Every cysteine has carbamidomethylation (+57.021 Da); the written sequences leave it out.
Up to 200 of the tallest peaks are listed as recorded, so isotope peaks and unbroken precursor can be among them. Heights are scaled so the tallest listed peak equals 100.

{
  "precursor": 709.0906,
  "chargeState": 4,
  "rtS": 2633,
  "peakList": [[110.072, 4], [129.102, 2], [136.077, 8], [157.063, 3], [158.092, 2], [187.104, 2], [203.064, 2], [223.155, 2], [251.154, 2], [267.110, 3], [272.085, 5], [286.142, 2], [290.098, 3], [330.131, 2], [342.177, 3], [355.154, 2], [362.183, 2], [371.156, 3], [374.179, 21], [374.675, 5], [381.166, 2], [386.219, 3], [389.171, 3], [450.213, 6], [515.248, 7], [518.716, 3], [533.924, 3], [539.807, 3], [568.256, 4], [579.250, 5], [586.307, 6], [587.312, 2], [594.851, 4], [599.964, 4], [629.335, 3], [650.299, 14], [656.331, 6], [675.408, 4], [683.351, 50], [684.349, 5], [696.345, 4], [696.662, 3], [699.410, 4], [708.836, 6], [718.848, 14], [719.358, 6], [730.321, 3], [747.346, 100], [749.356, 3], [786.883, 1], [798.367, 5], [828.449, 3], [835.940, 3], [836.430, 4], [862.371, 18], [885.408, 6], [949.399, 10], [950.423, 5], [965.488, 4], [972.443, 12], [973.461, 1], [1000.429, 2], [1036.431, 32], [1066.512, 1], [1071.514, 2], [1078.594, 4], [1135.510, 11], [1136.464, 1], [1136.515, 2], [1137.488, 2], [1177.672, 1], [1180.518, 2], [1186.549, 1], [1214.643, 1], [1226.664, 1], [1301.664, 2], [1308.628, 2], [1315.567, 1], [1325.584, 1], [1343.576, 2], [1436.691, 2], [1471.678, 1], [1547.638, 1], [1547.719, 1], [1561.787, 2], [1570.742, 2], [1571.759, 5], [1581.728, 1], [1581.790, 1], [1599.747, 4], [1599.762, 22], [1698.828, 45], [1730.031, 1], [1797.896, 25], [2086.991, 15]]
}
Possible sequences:
1) KKEEAIEHLGADDYVVSSDPAEM[Oxidation]QR | high
Modified residues: oxidation on M23
Elemental formula: C119H189N33O45S
Calculated mass: 2832.3236 Da
Error: +3.4 ppm
Share of listed intensity explained: 81%
Measured neutral mass: 2832.333 Da
Stretches of unproven order: E3-A5, G10-D13, M23-R25
Peak annotations:
immonium H: 110.07
b2^2: 129.10
immonium Y: 136.08
y1-NH3: 158.09
int(SD): 203.06
int(EH): 267.11
int(SSD-H2O): 272.09
int(SSD): 290.10
int(EEA): 330.13
y6-CH4SO^2: 342.18
int(SDPA): 371.16
y6^2: 374.18
y3: 450.21
y9^2: 518.72
b14^3: 533.92
b9^2: 539.81
y10^2: 568.26
y4: 579.25
b5: 586.31
b5+i: 587.31
b16^3: 599.96
y5: 650.30
y6-CH4SO: 683.35
y6-CH4SO+i: 684.35
b19^3: 696.35
b6: 699.41
b13^2: 718.85
y6-NH3: 730.32
y6: 747.35
y7-CH4SO: 798.37
b7: 828.45
y7: 862.37
y8-CH4SO: 885.41
y8: 949.40
b8: 965.49
y9-CH4SO: 972.44
y9: 1036.43
b9: 1078.59
y10: 1135.51
y10+i: 1136.52
b13: 1436.69
a14: 1571.76
b14-H2O: 1581.73
b14: 1599.76
b15: 1698.83
b16: 1797.90
b19: 2086.99

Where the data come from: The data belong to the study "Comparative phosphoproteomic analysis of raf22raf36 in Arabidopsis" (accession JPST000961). The sample was obtained from Arabidopsis thaliana. The protease used was trypsin. Measurements were performed with TripleTOF 5600 as the instrument.